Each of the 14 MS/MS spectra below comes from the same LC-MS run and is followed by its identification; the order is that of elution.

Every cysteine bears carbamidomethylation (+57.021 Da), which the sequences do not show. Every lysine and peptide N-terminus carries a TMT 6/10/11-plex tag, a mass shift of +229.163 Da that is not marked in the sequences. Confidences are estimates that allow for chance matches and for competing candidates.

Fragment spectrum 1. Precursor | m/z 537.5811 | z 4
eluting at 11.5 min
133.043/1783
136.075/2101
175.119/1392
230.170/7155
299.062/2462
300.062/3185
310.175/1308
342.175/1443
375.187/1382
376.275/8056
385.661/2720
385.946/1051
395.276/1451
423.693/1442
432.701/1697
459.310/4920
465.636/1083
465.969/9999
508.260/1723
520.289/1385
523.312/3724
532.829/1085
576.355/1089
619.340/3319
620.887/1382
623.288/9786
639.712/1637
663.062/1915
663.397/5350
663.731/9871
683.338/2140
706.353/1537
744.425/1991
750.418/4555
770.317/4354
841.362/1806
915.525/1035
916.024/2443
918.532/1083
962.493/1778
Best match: AKPAKPDSSAEK isolated at M+2
Estimated confidence: 95%
Fragment matches: 230.170 -> cleaved tag | 376.275 -> y1 | 395.276 -> b5^3 | 465.969 -> b7^3 | 532.829 -> prec-NH3^4 | 576.355 -> y3 | 744.425 -> y10^2 | 750.418 -> y5 | 962.493 -> y7

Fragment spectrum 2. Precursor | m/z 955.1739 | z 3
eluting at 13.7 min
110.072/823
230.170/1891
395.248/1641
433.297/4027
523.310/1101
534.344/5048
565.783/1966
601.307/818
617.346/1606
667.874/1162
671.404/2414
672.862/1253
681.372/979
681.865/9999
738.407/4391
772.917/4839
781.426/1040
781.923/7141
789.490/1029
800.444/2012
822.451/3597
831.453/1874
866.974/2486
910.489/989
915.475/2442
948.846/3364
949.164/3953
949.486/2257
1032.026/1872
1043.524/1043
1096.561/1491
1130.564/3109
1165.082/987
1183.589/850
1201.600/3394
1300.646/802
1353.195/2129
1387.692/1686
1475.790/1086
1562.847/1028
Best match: SKDQGASTEISVASQDEHTGK isolated at M+1
Estimated confidence: 99%
Fragment matches: 110.072 -> immonium H | 230.170 -> cleaved tag | 395.248 -> b3^2 | 433.297 -> y2 | 523.310 -> b6^2 | 534.344 -> y3 | 565.783 -> y8^2 | 601.307 -> y9^2 | 617.346 -> b8^2 | 671.404 -> y4 | 672.862 -> b9-H2O^2 | 681.865 -> b9^2 | 738.407 -> b10^2 | 772.917 -> b11-H2O^2 | 781.923 -> b11^2 | 789.490 -> b3 | 800.444 -> y5 | 822.451 -> b12-H2O^2 | 831.453 -> b12^2 | 866.974 -> b13^2 | 910.489 -> b14^2 | 915.475 -> y6 | 948.846 -> prec-H2O^3 | 949.164 -> prec-NH3^3 | 1032.026 -> b16^2 | 1043.524 -> y7 | 1096.561 -> b17^2 | 1130.564 -> y8 | 1165.082 -> b18^2 | 1183.589 -> y9-H2O | 1201.600 -> y9 | 1300.646 -> y10 | 1387.692 -> y11 | 1475.790 -> b10 | 1562.847 -> b11

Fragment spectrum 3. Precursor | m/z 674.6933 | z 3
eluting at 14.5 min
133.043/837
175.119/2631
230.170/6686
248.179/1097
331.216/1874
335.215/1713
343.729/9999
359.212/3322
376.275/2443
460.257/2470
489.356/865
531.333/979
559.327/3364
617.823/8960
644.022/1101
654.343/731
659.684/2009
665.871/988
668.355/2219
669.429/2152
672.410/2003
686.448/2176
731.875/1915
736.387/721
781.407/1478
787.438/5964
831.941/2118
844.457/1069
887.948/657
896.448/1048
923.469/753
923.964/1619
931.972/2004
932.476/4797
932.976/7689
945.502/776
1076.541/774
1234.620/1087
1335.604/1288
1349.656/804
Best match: ETVIDGTTCEPGKR isolated at M+1
Estimated confidence: 90%
Fragment matches: 133.043 -> immonium C(cam) | 175.119 -> y1 | 230.170 -> cleaved tag | 331.216 -> a1 | 335.215 -> y4-NH3^2 | 343.729 -> y4^2 | 359.212 -> b1 | 460.257 -> b2 | 531.333 -> a3 | 559.327 -> b3 | 617.823 -> y9^2 | 668.355 -> prec-H2O^3 | 669.429 -> y4-NH3 | 672.410 -> b4 | 686.448 -> y4 | 731.875 -> y11^2 | 781.407 -> y12^2 | 787.438 -> b5 | 831.941 -> y13^2 | 844.457 -> b6 | 945.502 -> b7 | 1234.620 -> y9 | 1335.604 -> b10 | 1349.656 -> y10

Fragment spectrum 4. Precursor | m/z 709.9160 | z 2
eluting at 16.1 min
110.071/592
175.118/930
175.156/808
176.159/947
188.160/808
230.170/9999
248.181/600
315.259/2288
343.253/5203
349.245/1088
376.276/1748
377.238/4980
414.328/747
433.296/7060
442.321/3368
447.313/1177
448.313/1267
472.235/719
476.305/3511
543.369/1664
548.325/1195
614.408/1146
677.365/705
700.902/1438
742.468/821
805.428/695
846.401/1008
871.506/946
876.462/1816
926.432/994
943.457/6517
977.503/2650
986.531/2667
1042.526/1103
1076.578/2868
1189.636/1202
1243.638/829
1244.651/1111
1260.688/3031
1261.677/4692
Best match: IVTAQEN(+0.98)GK
Estimated confidence: 99%
Fragment matches: 230.170 -> cleaved tag | 315.259 -> a1 | 343.253 -> b1 | 376.276 -> y1 | 414.328 -> a2 | 433.296 -> y2 | 442.321 -> b2 | 543.369 -> b3 | 548.325 -> y3 | 614.408 -> b4 | 677.365 -> y4 | 700.902 -> prec-H2O^2 | 742.468 -> b5 | 805.428 -> y5 | 871.506 -> b6 | 876.462 -> y6 | 977.503 -> y7 | 986.531 -> b7 | 1076.578 -> y8

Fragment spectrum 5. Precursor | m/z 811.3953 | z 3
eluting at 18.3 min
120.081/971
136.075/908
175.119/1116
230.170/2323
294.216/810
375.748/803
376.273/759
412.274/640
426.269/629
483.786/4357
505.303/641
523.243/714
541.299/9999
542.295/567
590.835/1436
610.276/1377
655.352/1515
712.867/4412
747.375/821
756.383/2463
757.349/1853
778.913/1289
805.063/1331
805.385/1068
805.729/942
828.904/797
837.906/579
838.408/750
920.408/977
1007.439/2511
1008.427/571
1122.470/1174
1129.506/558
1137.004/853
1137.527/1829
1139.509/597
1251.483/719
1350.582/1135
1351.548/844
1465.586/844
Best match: KYTDDVEDSYFSSSSSR isolated at M+1
Estimated confidence: 99%
Fragment matches: 120.081 -> immonium F | 136.075 -> immonium Y | 175.119 -> y1 | 230.170 -> cleaved tag | 294.216 -> b1^2 | 375.748 -> b2^2 | 426.269 -> b3^2 | 483.786 -> b4^2 | 523.243 -> y5 | 541.299 -> b5^2 | 590.835 -> b6^2 | 610.276 -> y6 | 655.352 -> b7^2 | 712.867 -> b8^2 | 747.375 -> b9-H2O^2 | 756.383 -> b9^2 | 757.349 -> y7 | 805.063 -> prec-H2O^3 | 805.385 -> prec-NH3^3 | 828.904 -> b10-H2O^2 | 837.906 -> b10^2 | 838.408 -> b10^2 isotope | 920.408 -> y8 | 1007.439 -> y9 | 1122.470 -> y10 | 1350.582 -> y12 | 1465.586 -> y13

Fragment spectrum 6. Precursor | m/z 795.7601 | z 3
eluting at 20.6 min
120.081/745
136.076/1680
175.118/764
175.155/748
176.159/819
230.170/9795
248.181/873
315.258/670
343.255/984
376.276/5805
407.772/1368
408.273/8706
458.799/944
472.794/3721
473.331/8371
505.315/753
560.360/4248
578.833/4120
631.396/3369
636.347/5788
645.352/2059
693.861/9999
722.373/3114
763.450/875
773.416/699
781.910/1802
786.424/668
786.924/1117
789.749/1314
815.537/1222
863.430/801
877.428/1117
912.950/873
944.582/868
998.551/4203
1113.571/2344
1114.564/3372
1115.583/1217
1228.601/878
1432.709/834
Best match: IKDEPDDDGFYASPK isolated at M+1
Estimated confidence: 99%
Fragment matches: 120.081 -> immonium F | 136.076 -> immonium Y | 230.170 -> cleaved tag | 315.258 -> a1 | 343.255 -> b1 | 376.276 -> y1 | 408.273 -> b3^2 | 472.794 -> b4^2 | 473.331 -> y2 | 560.360 -> y3 | 578.833 -> b6^2 | 631.396 -> y4 | 636.347 -> b7^2 | 693.861 -> b8^2 | 722.373 -> b9^2 | 789.749 -> prec-NH3^3 | 815.537 -> b3 | 877.428 -> b11^2 | 912.950 -> b12^2 | 944.582 -> b4 | 998.551 -> y7 | 1113.571 -> y8 | 1228.601 -> y9

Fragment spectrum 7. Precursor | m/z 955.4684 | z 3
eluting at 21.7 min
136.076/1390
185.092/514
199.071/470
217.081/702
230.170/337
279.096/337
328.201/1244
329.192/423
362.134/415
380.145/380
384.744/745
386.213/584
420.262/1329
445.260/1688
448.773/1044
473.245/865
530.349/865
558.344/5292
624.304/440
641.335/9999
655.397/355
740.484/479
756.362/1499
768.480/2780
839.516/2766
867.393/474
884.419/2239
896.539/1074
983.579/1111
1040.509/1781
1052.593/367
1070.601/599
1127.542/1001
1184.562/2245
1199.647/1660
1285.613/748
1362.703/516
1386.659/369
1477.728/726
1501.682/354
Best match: SQLPLAGSSEYDTTGSGVQDPASGGPR isolated at M+1
Estimated confidence: 99%
Fragment matches: 136.076 -> immonium Y | 199.071 -> int SE-H2O | 217.081 -> int SE | 230.170 -> cleaved tag | 279.096 -> int YD | 329.192 -> y3 | 362.134 -> int SEY-H2O | 380.145 -> int SEY | 386.213 -> y4 | 445.260 -> b2 | 473.245 -> y5 | 530.349 -> a3 | 558.344 -> b3 | 624.304 -> y7-NH3 | 641.335 -> y7 | 655.397 -> b4 | 740.484 -> a5 | 756.362 -> y8 | 768.480 -> b5 | 839.516 -> b6 | 867.393 -> y9-NH3 | 884.419 -> y9 | 896.539 -> b7 | 983.579 -> b8 | 1040.509 -> y11 | 1052.593 -> b9-H2O | 1070.601 -> b9 | 1127.542 -> y12 | 1184.562 -> y13 | 1199.647 -> b10 | 1285.613 -> y14 | 1362.703 -> b11 | 1386.659 -> y15 | 1477.728 -> b12 | 1501.682 -> y16

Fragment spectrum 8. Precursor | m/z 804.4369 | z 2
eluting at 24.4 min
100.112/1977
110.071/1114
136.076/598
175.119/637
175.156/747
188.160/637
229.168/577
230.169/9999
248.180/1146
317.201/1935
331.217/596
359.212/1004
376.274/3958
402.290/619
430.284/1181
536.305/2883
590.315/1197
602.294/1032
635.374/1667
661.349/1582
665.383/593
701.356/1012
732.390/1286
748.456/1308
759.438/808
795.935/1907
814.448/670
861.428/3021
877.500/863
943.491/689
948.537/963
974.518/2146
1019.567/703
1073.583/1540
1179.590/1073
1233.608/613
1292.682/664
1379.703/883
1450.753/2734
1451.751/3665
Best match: ENEVLEAW(+31.99)K
Estimated confidence: 90%
Fragment matches: 230.169 -> cleaved tag | 331.217 -> a1 | 359.212 -> b1 | 376.274 -> y1 | 602.294 -> b3 | 665.383 -> y3 | 701.356 -> b4 | 814.448 -> b5 | 943.491 -> b6

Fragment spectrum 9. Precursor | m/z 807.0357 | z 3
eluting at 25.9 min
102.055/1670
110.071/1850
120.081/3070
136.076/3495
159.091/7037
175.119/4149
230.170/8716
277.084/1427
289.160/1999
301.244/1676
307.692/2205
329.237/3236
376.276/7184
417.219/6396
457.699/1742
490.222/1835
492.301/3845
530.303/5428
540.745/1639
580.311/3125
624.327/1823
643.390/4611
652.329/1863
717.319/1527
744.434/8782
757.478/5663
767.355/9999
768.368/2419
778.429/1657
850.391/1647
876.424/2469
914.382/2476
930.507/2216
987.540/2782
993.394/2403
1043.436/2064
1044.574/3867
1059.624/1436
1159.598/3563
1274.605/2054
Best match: VYCDM(+15.99)ETDN(+0.98)GGWTLIQNR isolated at M+1
Estimated confidence: 90%
Fragment matches: 102.055 -> immonium E | 136.076 -> immonium Y | 159.091 -> immonium W | 175.119 -> y1 | 230.170 -> cleaved tag | 277.084 -> int M(+15.99)E | 289.160 -> y2 | 301.244 -> a1 | 329.237 -> b1 | 417.219 -> y3 | 492.301 -> b2 | 530.303 -> y4 | 624.327 -> a3 | 643.390 -> y5 | 652.329 -> b3 | 744.434 -> y6 | 767.355 -> b4 | 850.391 -> b5-CH4SO | 914.382 -> b5 | 930.507 -> y7 | 987.540 -> y8 | 1043.436 -> b6 | 1044.574 -> y9 | 1159.598 -> y10 | 1274.605 -> y11

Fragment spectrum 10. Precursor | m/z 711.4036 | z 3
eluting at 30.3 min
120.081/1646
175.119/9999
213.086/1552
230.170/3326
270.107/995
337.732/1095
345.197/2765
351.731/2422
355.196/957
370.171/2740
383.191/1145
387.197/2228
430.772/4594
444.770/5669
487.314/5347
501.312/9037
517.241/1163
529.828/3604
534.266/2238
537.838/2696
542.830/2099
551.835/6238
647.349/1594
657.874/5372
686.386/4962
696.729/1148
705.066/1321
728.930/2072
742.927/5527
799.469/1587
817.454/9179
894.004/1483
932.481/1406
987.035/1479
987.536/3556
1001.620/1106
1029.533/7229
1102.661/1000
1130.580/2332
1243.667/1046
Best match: DKWLTPDGLIFPDR isolated at M+1
Estimated confidence: 99%
Fragment matches: 120.081 -> immonium F | 175.119 -> y1 | 213.086 -> int PD | 230.170 -> cleaved tag | 270.107 -> int PDG | 345.197 -> b1 | 351.731 -> b2^2 | 370.171 -> y3-NH3 | 383.191 -> int PDGL | 387.197 -> y3 | 444.770 -> b3^2 | 501.312 -> b4^2 | 517.241 -> y4-NH3 | 534.266 -> y4 | 542.830 -> b5-H2O^2 | 551.835 -> b5^2 | 647.349 -> y5 | 657.874 -> b7^2 | 686.386 -> b8^2 | 705.066 -> prec-H2O^3 | 742.927 -> b9^2 | 799.469 -> b10^2 | 817.454 -> y7 | 894.004 -> y13^2 | 932.481 -> y8 | 1001.620 -> b4 | 1029.533 -> y9 | 1102.661 -> b5 | 1130.580 -> y10 | 1243.667 -> y11

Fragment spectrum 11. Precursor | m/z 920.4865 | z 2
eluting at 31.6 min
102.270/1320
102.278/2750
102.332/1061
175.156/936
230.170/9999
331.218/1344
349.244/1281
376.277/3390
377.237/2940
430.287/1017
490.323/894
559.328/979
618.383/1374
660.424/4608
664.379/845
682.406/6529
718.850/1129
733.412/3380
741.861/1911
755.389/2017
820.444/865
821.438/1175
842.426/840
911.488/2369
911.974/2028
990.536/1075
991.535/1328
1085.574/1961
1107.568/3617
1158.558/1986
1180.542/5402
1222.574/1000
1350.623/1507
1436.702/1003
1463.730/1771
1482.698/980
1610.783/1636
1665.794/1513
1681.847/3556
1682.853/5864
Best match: FLQDYFDGNLK with a sodium ion in place of a proton (+21.982 Da); the site is not settled
Estimated confidence: 90%
Fragment matches: 230.170 -> cleaved tag | 349.244 -> a1 | 376.277 -> y1 | 377.237 -> b1 | 490.323 -> b2 | 618.383 -> b3 | 660.424 -> y4 | 733.412 -> b4 | 911.488 -> prec-H2O^2 | 911.974 -> prec-NH3^2 | 1107.568 -> y7 | 1180.542 -> b7 | 1222.574 -> y8 | 1463.730 -> y10

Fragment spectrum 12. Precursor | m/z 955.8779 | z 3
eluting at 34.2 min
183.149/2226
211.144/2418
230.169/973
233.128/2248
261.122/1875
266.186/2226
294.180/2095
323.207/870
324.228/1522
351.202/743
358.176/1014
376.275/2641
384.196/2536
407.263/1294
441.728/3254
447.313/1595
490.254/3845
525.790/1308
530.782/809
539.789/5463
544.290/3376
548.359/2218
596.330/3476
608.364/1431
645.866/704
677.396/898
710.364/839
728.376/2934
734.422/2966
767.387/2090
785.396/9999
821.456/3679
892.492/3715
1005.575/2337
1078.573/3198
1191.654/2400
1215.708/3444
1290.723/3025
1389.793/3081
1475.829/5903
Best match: AENPSGPPVLVVPYPILASGETAK isolated at M+1
Estimated confidence: 99%
Fragment matches: 183.149 -> int PI-CO | 211.144 -> int PI | 230.169 -> cleaved tag | 233.128 -> int PY-CO | 261.122 -> int PY | 294.180 -> int PPV | 324.228 -> int PIL | 351.202 -> int GPPV | 358.176 -> int PYP | 376.275 -> y1 | 407.263 -> int PPVL | 447.313 -> y2 | 544.290 -> b3 | 548.359 -> y3 | 608.364 -> y10^2 | 677.396 -> y4 | 710.364 -> b5-H2O | 728.376 -> b5 | 734.422 -> y5 | 767.387 -> b6-H2O | 785.396 -> b6 | 821.456 -> y6 | 892.492 -> y7 | 1005.575 -> y8 | 1078.573 -> b9 | 1191.654 -> b10 | 1215.708 -> y10 | 1290.723 -> b11 | 1389.793 -> b12 | 1475.829 -> y12

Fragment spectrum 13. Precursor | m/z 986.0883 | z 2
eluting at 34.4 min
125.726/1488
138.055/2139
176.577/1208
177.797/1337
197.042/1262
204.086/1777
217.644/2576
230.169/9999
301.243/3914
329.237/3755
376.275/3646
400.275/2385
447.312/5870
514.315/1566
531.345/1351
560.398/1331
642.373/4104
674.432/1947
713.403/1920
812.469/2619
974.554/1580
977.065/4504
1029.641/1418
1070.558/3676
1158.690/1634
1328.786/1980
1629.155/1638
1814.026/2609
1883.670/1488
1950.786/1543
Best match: VANQAVEEILNIAK isolated at M+1
Estimated confidence: 99%
Fragment matches: 230.169 -> cleaved tag | 301.243 -> a1 | 329.237 -> b1 | 376.275 -> y1 | 400.275 -> b2 | 447.312 -> y2 | 514.315 -> b3 | 560.398 -> y3 | 642.373 -> b4 | 674.432 -> y4 | 713.403 -> b5 | 812.469 -> b6 | 977.065 -> prec-NH3^2 | 1029.641 -> y7 | 1070.558 -> b8 | 1158.690 -> y8 | 1328.786 -> y10

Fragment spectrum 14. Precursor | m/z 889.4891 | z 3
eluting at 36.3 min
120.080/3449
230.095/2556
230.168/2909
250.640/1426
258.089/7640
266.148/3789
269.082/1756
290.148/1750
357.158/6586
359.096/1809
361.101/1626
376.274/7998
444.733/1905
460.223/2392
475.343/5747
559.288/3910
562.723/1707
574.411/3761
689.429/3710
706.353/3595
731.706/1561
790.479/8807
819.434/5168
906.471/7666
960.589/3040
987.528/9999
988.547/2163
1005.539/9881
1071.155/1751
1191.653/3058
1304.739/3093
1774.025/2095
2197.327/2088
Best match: DDVFLSVPCVLGSSGITDVVK isolated at M+1
Estimated confidence: 99%
Fragment matches: 120.080 -> immonium F | 230.095 -> int PC-CO | 230.168 -> cleaved tag | 258.089 -> int PC | 357.158 -> int VPC | 376.274 -> y1 | 460.223 -> b2 | 475.343 -> y2 | 559.288 -> b3 | 574.411 -> y3 | 689.429 -> y4 | 706.353 -> b4 | 790.479 -> y5 | 819.434 -> b5 | 906.471 -> b6 | 960.589 -> y7 | 987.528 -> b7-H2O | 1005.539 -> b7 | 1191.653 -> y10 | 1304.739 -> y11

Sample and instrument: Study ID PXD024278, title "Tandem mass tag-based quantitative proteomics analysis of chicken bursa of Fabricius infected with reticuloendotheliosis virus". Biological source: Gallus gallus. The study examines how reticuloendotheliosis virus infection changes the proteome of the chicken bursa of Fabricius over time. Uninfected control chickens were compared with chickens 7, 14, 21 and 28 days after intraperitoneal infection, three chickens per group, using TMT labelling with all groups pooled in each multiplexed set. Conditions of this sample: strain: specific-pathogen-free chicken; material: bursa of Fabricius; fraction: 5. Digest: trypsin. Tandem mass spectra were obtained on Q Exactive Plus by means of HCD fragmentation.